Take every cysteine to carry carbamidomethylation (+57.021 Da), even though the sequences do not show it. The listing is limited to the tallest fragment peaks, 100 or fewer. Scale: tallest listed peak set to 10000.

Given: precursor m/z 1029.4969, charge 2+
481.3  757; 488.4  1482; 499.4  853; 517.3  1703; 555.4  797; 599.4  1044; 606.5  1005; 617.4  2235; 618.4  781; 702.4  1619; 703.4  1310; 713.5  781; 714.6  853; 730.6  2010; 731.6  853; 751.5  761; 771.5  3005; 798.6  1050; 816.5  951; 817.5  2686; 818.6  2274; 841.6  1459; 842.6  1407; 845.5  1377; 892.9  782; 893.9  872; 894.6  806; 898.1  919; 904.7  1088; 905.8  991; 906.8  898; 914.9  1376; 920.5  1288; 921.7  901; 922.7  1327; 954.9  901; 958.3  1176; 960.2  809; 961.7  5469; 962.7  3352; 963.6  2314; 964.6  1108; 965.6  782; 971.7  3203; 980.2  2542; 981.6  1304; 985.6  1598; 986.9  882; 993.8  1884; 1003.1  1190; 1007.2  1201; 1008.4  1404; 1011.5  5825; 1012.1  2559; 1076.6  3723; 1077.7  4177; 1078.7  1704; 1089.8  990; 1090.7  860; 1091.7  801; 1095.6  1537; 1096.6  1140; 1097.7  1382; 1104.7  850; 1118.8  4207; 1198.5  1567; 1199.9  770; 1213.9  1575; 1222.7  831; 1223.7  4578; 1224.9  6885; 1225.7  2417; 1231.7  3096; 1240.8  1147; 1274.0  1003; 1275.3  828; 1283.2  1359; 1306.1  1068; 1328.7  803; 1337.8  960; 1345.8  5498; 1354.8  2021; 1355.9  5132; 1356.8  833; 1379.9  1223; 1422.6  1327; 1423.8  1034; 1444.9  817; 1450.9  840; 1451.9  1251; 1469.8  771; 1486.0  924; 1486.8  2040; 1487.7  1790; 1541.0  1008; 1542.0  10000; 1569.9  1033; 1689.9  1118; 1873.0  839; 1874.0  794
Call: NEDGTPVNLFEQDMVALR(+10.01)
Confidence: very strong, 99%
Modified residues: a heavy SILAC label on R18 | Elemental formula: C81[13C]6H138N20[15N]4O31S | Mass error: +1.4 ppm | Share of listed intensity explained: 22% | From protein: Phage head protein (NWMN_1019, A0A0H3K861) | Taxon: Staphylococcus aureus | Order not fixed by the main ion series: N1-T5, E11-Q12, M14-V15, A16-R18
Identified fragments: {"b5-H2O": 499.4, "b5": 517.3, "y5": 599.4, "b7": 713.5, "y6": 714.6, "y13(2+)": 771.5, "b9-H2O": 922.7, "y8": 971.7, "y9": 1118.8, "y10": 1231.7, "y11": 1345.8, "y12": 1444.9, "y13": 1542.0, "b15": 1689.9}

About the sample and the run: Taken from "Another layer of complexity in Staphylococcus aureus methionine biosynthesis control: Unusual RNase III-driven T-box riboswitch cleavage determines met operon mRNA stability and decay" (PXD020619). The origin of the sample is Staphylococcus aureus subsp. aureus str. Newman. Peptides were produced with trypsin as the protease. Note that fragmentation was by CID. MS2 resolution: low (0.5 m/z tolerance).